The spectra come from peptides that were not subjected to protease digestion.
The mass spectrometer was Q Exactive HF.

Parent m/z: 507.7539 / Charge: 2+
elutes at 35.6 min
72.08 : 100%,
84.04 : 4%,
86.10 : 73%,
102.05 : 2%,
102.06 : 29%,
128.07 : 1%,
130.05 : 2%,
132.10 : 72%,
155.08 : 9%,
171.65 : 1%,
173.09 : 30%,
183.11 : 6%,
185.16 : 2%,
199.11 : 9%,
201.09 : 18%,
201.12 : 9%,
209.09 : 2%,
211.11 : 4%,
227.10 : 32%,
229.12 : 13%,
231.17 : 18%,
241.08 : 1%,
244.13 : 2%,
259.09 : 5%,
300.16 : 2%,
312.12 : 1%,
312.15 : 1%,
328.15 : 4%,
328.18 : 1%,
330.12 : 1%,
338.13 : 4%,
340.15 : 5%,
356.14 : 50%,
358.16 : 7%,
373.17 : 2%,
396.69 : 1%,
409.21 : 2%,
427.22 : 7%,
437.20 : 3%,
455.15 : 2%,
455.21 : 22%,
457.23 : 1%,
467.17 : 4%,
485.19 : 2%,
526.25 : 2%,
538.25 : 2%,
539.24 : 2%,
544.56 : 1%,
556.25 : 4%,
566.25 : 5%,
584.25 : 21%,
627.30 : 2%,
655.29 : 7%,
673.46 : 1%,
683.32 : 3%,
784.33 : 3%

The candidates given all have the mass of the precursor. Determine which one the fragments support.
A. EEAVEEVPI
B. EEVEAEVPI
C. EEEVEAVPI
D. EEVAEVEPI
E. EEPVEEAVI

EEPVEEAVI (E).

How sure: very likely
Other contenders: EEPVEAEVI (long shot)
Peak annotations for the first candidate: 72.08 V immonium; 84.04 E-H2O immonium; 86.10 L/I immonium; 102.06 a1+; 132.10 y1+; 173.09 internal EA-CO; 199.11 internal EP-CO; 201.09 internal EA; 201.12 internal VE-CO; 209.09 internal EP-H2O; 211.11 internal VE-H2O; 227.10 internal EP; 229.12 internal VE; 231.17 y2+; 241.08 b2-H2O+; 259.09 b2+; 300.16 internal EAV; 328.15 a3+; 338.13 b3-H2O+; 340.15 internal VEE-H2O; 356.14 b3+; 358.16 internal VEE; 437.20 b4-H2O+; 455.21 b4+; 566.25 b5-H2O+; 584.25 b5+; 784.33 b7+